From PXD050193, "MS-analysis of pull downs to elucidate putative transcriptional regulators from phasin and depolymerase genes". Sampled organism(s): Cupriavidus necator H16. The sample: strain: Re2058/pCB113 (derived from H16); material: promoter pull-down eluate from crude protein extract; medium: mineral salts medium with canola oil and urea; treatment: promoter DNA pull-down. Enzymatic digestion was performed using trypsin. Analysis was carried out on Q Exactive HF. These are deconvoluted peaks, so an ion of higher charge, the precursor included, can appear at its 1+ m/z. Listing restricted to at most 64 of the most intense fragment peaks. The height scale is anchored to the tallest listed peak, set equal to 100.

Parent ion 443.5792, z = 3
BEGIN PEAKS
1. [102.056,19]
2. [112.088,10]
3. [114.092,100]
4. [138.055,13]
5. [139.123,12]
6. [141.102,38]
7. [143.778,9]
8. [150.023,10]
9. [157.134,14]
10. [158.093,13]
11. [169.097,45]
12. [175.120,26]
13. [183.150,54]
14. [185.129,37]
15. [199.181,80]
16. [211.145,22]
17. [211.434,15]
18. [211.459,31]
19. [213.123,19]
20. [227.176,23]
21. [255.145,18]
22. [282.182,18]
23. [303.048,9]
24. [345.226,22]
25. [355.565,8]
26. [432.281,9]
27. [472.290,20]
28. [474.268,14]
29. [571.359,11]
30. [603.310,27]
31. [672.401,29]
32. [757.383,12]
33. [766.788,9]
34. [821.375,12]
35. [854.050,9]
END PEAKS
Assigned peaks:
- imm. E, 102.056
- imm. R-NH3, 112.088
- y1-NH3, 158.093
- y1, 175.120
- a2, 199.181
- b2, 227.176
- int IAP, 282.182
- y3, 345.226
- y4, 474.268
- y5, 603.310
- y7-CH4SO, 757.383
- y7, 821.375
Match: LIAPIAM(ox)EEGLR, confident
Formula: C58H101N15O18S
Calculated mass: 1327.7170 Da
Bond coverage: 6 of 11
Species: Cupriavidus necator
Precursor neutral mass: 1327.716 Da
Residues whose order the peaks leave open: A3-I5, A6-M7, G10-L11